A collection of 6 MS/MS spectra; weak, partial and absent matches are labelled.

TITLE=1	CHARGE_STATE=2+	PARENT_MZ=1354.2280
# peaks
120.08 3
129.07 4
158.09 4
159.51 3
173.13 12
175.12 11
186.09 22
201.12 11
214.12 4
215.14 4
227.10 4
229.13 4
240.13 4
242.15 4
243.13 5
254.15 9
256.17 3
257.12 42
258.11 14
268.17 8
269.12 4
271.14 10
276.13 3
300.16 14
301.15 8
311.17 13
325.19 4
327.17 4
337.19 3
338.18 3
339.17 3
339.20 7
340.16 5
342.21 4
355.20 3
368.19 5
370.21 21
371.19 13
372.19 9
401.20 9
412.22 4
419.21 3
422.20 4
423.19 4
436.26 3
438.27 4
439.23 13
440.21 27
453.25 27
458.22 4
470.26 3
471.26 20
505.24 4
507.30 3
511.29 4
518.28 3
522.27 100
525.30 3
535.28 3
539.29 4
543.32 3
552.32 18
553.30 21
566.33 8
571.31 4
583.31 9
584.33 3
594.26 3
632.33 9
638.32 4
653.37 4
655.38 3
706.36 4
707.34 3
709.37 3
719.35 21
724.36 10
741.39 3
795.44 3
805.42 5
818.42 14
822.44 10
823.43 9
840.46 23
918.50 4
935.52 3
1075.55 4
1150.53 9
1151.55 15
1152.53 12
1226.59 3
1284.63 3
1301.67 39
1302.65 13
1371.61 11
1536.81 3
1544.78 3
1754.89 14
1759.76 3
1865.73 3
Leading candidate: NAALTVGNVLPLGSVPEGTVVSNVE(+14.02)EK
P(correct): 45%
Other candidates: NAALTVGNVLPLGSVPEGTVVSNVEE(+14.02)K (45%)
Matched peaks under the best match:
  257.12 b3
  1301.67 y12
  453.25 b5-H2O
  840.46 b9
  186.09 b2
  553.30 b6-NH3
  370.21 b4
  719.35 y6
  471.26 b5
  552.32 b6-H2O
  1754.89 y17
  818.42 y7
  724.36 b8-NH3
  271.14 int(VGN)
  822.44 b9-H2O
  401.20 y3-H2O
  823.43 b9-NH3
  372.19 int(TVGN)
  632.33 y5
  583.31 int(PEGTVV)
  268.17 int(PLG)
  1075.55 y10
  229.13 a3
  342.21 a4
  158.09 a2
  419.21 y3
  1284.63 y12-NH3
  355.20 int(PLGS)
  741.39 b8
  518.28 y4
  935.52 b10-H2O
  256.17 int(AAL)
  1544.78 y15

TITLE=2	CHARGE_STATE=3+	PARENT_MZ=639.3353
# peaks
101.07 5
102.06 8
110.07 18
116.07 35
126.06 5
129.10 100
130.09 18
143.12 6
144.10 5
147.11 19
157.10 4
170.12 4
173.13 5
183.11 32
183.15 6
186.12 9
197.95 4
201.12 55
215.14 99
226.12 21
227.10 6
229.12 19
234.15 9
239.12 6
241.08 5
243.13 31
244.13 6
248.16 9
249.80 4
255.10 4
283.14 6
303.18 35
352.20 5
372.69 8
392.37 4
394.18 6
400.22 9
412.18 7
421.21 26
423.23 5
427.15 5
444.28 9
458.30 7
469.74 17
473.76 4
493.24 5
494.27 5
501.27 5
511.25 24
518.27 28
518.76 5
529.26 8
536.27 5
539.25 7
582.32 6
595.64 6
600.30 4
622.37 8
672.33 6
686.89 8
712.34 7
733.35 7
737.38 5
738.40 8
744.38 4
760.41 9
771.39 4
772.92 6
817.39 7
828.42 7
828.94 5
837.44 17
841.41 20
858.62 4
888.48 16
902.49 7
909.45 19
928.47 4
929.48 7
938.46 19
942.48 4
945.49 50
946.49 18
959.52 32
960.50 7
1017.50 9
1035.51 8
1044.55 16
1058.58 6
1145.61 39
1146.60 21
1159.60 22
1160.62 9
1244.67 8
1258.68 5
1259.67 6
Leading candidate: VE(+14.02)EGDKVTVGQC(+57.02)RPLSK
P(correct): 85%
Matched peaks:
  129.10 y1-H2O
  215.14 a2
  945.49 y8
  1145.61 y10
  243.13 b2
  147.11 y1
  130.09 y1-NH3
  837.44 y15²⁺
  1044.55 y9
  888.48 y7
  760.41 y6
  400.22 int(GDKV)
  234.15 y2
  444.28 y4
  1244.67 y11
  686.89 y12²⁺
  102.06 imm E
  828.42 y15-H2O²⁺
  772.92 y14²⁺
  672.33 b6
  828.94 y15-NH3²⁺
  101.07 imm Q
  771.39 b7
  928.47 y8-NH3

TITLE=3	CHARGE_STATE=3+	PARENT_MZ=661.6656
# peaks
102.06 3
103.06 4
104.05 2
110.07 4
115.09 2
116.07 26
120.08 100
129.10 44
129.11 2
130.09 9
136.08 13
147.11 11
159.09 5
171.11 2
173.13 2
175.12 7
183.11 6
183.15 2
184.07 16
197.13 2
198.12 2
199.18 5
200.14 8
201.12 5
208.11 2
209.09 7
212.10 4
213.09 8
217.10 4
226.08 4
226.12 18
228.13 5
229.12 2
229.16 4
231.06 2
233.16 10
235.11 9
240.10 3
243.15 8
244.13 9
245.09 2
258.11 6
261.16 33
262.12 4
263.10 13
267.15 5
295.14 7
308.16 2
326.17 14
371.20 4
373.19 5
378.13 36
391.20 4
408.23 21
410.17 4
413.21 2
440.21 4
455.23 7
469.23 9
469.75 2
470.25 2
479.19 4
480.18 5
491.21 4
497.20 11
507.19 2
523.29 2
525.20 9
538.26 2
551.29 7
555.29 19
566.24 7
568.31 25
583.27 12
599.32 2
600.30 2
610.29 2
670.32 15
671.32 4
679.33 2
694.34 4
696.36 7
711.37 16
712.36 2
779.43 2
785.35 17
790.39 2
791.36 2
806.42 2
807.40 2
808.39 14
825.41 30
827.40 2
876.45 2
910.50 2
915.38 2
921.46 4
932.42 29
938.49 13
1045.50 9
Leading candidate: KNPDLE(+14.02)NLLFDDFFNK
P(correct): 90%
Matched peaks:
  120.08 imm F
  129.10 y1-H2O
  378.13 int(FDD)
  261.16 y2
  825.41 b7
  932.42 y7
  568.31 b5
  408.23 y3
  555.29 y4
  226.12 b2-NH3
  785.35 y6
  711.37 b6
  670.32 y5
  808.39 b7-NH3
  326.17 int(PDL)
  263.10 int(FD)
  938.49 b8
  583.27 int(PDLE(+14.02)N)
  147.11 y1
  1045.50 y8
  525.20 int(FDDF)
  235.11 int(FD-CO)
  130.09 y1-NH3
  469.23 int(PDLE(+14.02))
  244.13 y2-NH3
  200.14 int(NL-CO)
  243.15 b2
  213.09 int(PD)
  455.23 b4
  696.36 int(PDLE(+14.02)NL)
  295.14 int(FF)
  258.11 int(E(+14.02)N)
  201.12 int(DL-CO)
  228.13 int(NL)
  267.15 int(FF-CO)
  410.17 int(DFF)
  371.20 int(LE(+14.02)N)
  694.34 b6-NH3
  440.21 int(NPDL)
  212.10 int(NP)
  262.12 int(FN)
  391.20 y3-NH3
  921.46 b8-NH3
  491.21 int(LFDD)
  240.10 int(E(+14.02)N-H2O)
  231.06 int(DD)
  910.50 a8
  229.12 int(DL)
  469.75 b8²⁺
  915.38 y7-NH3
  807.40 b7-H2O
  413.21 b7²⁺

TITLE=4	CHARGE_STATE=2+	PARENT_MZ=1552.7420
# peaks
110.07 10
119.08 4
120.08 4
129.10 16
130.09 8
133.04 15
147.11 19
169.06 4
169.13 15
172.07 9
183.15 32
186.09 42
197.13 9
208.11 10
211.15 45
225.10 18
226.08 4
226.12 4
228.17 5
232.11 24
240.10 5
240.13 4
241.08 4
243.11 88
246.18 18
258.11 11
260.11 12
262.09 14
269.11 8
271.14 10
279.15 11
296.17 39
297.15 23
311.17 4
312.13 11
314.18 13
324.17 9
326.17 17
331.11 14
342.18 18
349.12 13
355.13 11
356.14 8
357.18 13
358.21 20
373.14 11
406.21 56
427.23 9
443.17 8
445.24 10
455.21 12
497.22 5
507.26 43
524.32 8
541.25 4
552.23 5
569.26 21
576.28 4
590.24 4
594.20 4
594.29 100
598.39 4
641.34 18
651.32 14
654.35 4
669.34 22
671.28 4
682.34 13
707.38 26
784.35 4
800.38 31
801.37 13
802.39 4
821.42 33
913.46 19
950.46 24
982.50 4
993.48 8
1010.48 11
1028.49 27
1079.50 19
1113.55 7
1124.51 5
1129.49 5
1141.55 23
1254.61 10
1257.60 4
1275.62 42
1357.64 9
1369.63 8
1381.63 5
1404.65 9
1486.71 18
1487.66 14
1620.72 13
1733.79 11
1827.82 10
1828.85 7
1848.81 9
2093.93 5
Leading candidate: ANGVPLFSSHMIDLSEEPVEENISTC(+57.02)VK selected as M+2
P(correct): 99%
Matched peaks:
  594.29 y5
  243.11 b3
  406.21 y3
  211.15 int(PL)
  507.26 y4
  1275.62 y11
  186.09 b2
  821.42 y7
  183.15 int(PL-CO)
  707.38 y6
  232.11 int(C(+57.02)V-CO)
  950.46 y8
  1141.55 b11
  669.34 int(PLFSSH)
  569.26 int(PVEEN)
  358.21 int(PLF)
  147.11 y1
  1079.50 y9
  246.18 y2
  225.10 b3-H2O
  342.18 b4
  326.17 int(EPV)
  129.10 y1-H2O
  133.04 imm C(cam)
  169.13 int(VP-CO)
  262.09 int(TC(+57.02))
  331.11 int(STC(+57.02)-H2O)
  682.34 int(PVEENI)
  314.18 a4
  349.12 int(STC(+57.02))
  1620.72 y14
  357.18 int(ENI)
  260.11 int(C(+57.02)V)
  455.21 int(EEPV)
  312.13 int(SSH)
  373.14 int(EEN)
  355.13 int(EEN-H2O)
  445.24 int(PLFS)
  110.07 imm H
  271.14 int(NGV)
  172.07 int(NG)
  197.13 int(VP)
  324.17 b4-H2O
  130.09 y1-NH3
  356.14 int(SHM)
  443.17 int(SSHM)
  993.48 b10-NH3
  269.11 int(HM)
  1113.55 a11
  1124.51 b11-NH3
  228.17 y2-H2O
  497.22 int(HMID)
  226.08 b3-NH3
  169.06 b2-NH3
  576.28 y5-H2O
  120.08 imm F

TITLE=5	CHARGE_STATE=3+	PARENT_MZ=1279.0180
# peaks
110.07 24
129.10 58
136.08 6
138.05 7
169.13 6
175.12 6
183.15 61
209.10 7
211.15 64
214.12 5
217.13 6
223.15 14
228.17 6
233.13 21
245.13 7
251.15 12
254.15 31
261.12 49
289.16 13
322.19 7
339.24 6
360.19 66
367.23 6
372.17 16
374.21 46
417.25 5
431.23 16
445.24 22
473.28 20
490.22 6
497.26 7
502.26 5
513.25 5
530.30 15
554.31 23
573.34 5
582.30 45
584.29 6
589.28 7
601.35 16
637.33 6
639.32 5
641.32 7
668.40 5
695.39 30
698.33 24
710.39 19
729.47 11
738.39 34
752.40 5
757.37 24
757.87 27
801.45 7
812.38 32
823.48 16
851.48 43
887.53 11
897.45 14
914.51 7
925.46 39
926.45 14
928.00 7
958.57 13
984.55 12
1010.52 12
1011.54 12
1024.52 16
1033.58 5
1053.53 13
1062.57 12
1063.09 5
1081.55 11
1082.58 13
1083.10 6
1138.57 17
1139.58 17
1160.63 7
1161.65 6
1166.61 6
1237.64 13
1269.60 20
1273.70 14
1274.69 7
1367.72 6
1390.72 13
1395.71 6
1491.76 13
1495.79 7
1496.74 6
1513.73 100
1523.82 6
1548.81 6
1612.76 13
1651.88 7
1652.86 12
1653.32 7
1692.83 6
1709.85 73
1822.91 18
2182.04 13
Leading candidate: GVPLYAHISDLAGTKKPYVLPVPFMNVLNGGSHAGGR selected as M+2
P(correct): 99%
Matched peaks:
  1513.73 y15
  1709.85 y17
  360.19 y4
  211.15 int(PL)
  183.15 int(PL-CO)
  129.10 a2
  261.12 int(PY)
  374.21 int(PLY)
  582.30 int(PLYAH)
  851.48 b8
  925.46 y10
  738.39 b7
  812.38 y9
  254.15 b3
  695.39 int(PLYAHI)
  757.87 y15²⁺ 13C
  757.37 y15²⁺
  698.33 y8
  110.07 imm H
  233.13 int(PY-CO)
  1269.60 y13
  473.28 int(VPLY)
  710.39 a7
  1822.91 y18
  1139.58 y12 13C
  1138.57 y12
  1024.52 y11
  372.17 int(YAH)
  601.35 b6
  530.30 b5
  1273.70 b24-H2O²⁺
  223.15 int(HI-CO)
  289.16 y3
  1237.64 b12
  1491.76 y29²⁺
  1053.53 b10
  251.15 int(HI)
  497.26 y5
  209.10 int(AH)
  641.32 y7
  245.13 int(PF)
  322.19 int(AHI)
  589.28 int(PFMNV)
  1523.82 b15
  1692.83 y17-NH3
  217.13 int(PF-CO)
  136.08 imm Y
  1395.71 b14
  367.23 b4
  339.24 a4
  1367.72 a14
  584.29 y6
  1166.61 b11
  175.12 y1
  214.12 int(NV)
  573.34 a6

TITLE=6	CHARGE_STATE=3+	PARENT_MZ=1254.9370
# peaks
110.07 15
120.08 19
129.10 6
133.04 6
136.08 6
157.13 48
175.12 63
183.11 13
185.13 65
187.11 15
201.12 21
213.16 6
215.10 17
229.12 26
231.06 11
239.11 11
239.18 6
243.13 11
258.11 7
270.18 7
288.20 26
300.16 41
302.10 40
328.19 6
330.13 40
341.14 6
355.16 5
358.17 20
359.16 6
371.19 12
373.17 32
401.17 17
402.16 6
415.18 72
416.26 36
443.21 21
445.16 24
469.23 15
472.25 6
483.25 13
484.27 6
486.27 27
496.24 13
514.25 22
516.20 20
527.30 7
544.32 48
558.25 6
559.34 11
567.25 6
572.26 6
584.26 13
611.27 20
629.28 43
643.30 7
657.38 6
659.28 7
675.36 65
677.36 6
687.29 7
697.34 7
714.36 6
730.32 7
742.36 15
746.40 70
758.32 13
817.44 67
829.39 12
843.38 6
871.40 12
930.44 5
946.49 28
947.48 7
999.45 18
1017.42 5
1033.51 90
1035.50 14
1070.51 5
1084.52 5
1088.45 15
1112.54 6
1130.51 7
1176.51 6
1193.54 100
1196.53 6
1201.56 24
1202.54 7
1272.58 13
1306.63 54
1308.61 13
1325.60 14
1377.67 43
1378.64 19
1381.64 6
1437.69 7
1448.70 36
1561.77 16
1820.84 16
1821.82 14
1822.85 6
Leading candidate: LADDVDLEQIAAETHGYVGSDIAALC(+57.02)SEAAMQQIR selected as M+2
P(correct): 99%
Matched peaks:
  1193.54 y10
  1033.51 y9
  415.18 b4
  746.40 y6
  817.44 y7
  185.13 b2
  675.36 y5
  175.12 y1
  1306.63 y11
  544.32 y4
  157.13 a2
  1377.67 y12
  629.28 b6
  300.16 b3
  302.10 int(ADD)
  330.13 int(DDV)
  1448.70 y13
  416.26 y3
  373.17 int(AAET)
  229.12 int(DL)
  288.20 y2
  445.16 int(DDVD)
  514.25 b5
  201.12 int(DL-CO)
  443.21 int(DVDL)
  611.27 b6-H2O
  401.17 int(ADDV)
  215.10 int(DV)
  187.11 int(DV-CO)
  742.36 b7
  110.07 imm H
  496.24 b5-H2O
  371.19 int(LEQ)
  871.40 b8
  231.06 int(DD)
  239.11 int(TH)
  243.13 int(LE)
  258.11 int(EQ)
  527.30 y4-NH3
  133.04 imm C(cam)
  136.08 imm Y
  359.16 int(VGSD)
  1112.54 b10
  714.36 a7
  328.19 int(VDL)
  1176.51 y10-NH3
  1070.51 y20²⁺

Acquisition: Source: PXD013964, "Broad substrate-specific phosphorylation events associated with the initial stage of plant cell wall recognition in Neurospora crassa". Sample source (organism): Neurospora crassa. Recorded for this sample: strain: FGSC 2489; genotype: wild type; medium: Vogel's salts, pre-grown on 2% sucrose; treatment: cellobiose; dose: 0.5%; time: 2 minute. The digesting enzyme was trypsin. Mass spectrometer: Q Exactive.